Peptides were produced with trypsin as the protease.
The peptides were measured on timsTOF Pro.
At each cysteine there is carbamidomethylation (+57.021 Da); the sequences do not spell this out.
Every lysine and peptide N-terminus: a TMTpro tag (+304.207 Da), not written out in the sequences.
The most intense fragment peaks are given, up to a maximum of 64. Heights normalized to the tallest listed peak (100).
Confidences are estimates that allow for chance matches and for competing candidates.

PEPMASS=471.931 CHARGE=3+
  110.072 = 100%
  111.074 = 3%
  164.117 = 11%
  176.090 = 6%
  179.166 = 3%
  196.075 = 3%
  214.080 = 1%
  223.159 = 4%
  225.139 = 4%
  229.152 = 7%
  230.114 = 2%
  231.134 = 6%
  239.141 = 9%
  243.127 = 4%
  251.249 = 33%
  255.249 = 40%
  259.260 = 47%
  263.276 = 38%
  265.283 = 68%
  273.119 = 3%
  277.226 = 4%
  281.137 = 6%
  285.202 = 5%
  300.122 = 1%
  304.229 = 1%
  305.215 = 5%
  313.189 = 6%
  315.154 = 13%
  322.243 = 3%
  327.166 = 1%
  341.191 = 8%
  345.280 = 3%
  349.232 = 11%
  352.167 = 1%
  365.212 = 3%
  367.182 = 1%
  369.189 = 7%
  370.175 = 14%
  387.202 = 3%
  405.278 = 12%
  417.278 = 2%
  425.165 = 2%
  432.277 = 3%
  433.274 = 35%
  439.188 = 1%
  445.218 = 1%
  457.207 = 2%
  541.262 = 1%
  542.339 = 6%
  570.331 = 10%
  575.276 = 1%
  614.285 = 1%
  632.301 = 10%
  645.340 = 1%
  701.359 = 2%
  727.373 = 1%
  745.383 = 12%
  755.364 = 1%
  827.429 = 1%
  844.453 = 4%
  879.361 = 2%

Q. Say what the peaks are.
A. y3+ = 387.202, y5+ = 575.276, y6+ = 632.301, y7+ = 745.383, y8+ = 844.453, b1+ = 433.274, b2+ = 570.331, y2-NH3+ = 273.119, y3-H2O+ = 369.189, y3-NH3+ = 370.175, y4-NH3+ = 457.207, y6-H2O+ = 614.285, y7-H2O+ = 727.373, y8-NH3+ = 827.429, a1+ = 405.278, a2+ = 542.339, internal-SPD = 300.122, immonium H = 110.072, cleaved tag = 305.215, immonium H 13C = 111.074

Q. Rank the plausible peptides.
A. QHVLGTSPDR
Est. probability: 0.99

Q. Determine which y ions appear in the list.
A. y3, y5, y6, y7 and y8.

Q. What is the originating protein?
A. Protein THEM6 (Them6, G3I916), residues 153 to 162.

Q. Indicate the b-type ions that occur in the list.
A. b1 and b2.